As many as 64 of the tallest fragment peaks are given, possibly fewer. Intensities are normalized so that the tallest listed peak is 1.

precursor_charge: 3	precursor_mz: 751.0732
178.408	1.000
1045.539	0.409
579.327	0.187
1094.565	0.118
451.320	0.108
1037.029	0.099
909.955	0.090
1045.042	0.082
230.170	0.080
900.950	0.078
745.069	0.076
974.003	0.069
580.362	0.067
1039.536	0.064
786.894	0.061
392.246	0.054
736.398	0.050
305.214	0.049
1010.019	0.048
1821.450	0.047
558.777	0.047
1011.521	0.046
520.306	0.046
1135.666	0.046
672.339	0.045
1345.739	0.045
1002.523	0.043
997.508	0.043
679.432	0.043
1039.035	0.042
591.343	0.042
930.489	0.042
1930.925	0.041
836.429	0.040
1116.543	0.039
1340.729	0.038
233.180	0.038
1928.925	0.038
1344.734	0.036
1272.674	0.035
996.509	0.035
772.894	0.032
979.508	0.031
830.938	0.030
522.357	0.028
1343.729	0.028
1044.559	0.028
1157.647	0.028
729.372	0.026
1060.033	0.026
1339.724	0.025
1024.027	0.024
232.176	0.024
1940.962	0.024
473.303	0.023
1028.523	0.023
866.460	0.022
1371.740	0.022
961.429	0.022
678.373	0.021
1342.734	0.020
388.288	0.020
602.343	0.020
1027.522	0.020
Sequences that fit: no reliable match
Observed mass: 2250.198 Da

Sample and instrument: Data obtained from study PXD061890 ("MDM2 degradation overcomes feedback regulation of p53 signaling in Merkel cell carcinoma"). Sample: Homo sapiens. The proteins underwent trypsin digestion. Note that the data were acquired on Orbitrap Fusion Lumos with HCD fragmentation.